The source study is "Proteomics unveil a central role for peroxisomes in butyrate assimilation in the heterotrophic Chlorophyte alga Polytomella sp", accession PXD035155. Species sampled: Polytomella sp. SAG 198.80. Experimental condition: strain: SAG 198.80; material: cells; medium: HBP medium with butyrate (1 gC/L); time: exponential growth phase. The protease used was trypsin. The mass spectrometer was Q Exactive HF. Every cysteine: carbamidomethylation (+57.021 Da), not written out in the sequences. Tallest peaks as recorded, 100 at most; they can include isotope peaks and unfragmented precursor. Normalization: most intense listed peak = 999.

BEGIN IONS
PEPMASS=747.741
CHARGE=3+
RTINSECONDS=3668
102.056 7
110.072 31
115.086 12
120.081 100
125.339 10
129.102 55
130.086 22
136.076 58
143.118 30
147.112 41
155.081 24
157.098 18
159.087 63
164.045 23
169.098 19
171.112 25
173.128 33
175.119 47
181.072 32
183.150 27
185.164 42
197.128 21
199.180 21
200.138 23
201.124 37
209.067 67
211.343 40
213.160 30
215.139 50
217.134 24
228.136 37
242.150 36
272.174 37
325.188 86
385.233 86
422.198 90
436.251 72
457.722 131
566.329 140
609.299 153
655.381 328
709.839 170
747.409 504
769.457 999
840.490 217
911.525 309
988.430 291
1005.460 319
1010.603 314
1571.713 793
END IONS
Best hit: QQAFEGLCALLVAAPGAVVAAGK, fairly confident, 90%
Share of listed intensity explained: 56% | Bonds covered: 6 of 22 | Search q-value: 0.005 | From protein: Importin N-terminal domain-containing protein (PPAR00522_LOCUS22171, A0A7S0YTI6) | Residues: 759-781 | Observed mass: 2240.201 Da | Order not fixed by the main ion series: Q1-A9, P15-G22
Assigned peaks:
102.056 → immonium E
120.081 → immonium F
129.102 → y1-H2O
130.086 → y1-NH3
143.118 → int(GL-CO)
147.112 → y1
155.081 → int(PG)
169.098 → int(AP)
171.112 → int(GL)
185.164 → int(LV-CO)
213.160 → int(LV)
228.136 → int(GAV)
242.150 → int(VAA)
325.188 → int(PGAV)
385.233 → y9++
655.381 → y8-NH3
769.457 → y9
840.490 → y10
911.525 → y11
988.430 → b9-NH3
1005.460 → b9
1010.603 → y12